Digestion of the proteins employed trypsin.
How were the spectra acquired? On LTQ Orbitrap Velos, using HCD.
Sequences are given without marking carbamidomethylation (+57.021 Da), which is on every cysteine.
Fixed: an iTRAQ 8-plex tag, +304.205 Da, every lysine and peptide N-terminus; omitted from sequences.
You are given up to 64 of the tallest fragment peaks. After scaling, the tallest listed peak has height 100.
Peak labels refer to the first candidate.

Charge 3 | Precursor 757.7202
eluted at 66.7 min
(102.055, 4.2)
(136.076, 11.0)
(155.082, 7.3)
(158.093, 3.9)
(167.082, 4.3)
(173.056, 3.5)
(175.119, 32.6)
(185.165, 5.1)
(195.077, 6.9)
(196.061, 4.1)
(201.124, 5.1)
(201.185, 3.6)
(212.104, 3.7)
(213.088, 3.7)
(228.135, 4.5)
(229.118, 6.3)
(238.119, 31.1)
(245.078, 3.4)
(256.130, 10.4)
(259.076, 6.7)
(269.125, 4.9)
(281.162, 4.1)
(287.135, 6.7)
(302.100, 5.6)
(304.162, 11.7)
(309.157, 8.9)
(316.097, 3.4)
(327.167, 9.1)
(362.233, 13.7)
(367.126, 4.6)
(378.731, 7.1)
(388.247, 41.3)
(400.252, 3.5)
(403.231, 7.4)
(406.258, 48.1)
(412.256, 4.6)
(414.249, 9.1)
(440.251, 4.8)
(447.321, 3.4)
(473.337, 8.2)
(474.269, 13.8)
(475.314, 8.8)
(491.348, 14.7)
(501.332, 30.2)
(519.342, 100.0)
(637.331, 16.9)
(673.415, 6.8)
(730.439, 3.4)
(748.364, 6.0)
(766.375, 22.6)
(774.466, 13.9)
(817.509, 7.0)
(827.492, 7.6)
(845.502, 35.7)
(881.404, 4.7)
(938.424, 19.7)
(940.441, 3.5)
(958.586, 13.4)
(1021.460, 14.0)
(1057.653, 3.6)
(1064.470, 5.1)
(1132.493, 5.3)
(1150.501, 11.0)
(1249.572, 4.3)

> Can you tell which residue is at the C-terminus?
Arginine (R).

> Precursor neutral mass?
2270.139 Da, from (m/z − 1.00728) × 3.

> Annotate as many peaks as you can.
{"y1 +R": 175.119, "y2 +E": 304.162, "y3 +V": 403.231, "y4 +A": 474.269, "y5 +Y": 637.331, "y6 +E": 766.375, "y7 +D": 881.404, "y8 +G": 938.424, "b1 +T": 406.258, "b2 +I": 519.342, "b4 +PG": 673.415, "b5 +T": 774.466, "b6 +A": 845.502, "b7 +L": 958.586, "b8 +V": 1057.653, "y1-NH3": 158.093, "y2-NH3": 287.135, "y6-H2O": 748.364, "y9-CH4SO": 1021.460, "y10-CH4SO": 1150.501, "y11-CH4SO": 1249.572, "b2-H2O": 501.332, "b6-H2O": 827.492, "a2": 491.348, "a6": 817.509, "internal PG": 155.082, "internal GD": 173.056, "internal VE-CO": 201.124, "internal VE": 229.118, "internal PGT-H2O": 238.119, "internal DE": 245.078, "internal PGT": 256.130, "internal GDE": 302.100, "internal PGTA": 327.167, "internal PGTAL": 440.251, "imm E": 102.055, "imm Y": 136.076}

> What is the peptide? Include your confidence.
TIPGTALVEM(ox)GDEYAVER (prob. 0.99)

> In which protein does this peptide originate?
Heterogeneous nuclear ribonucleoprotein L-like (Hnrnpll, A0ABK0M262, Rattus norvegicus), residues 419 to 436 (other genes whose proteins hold it: 1).

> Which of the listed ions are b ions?
b1, b2, b4, b5, b6, b7 and b8.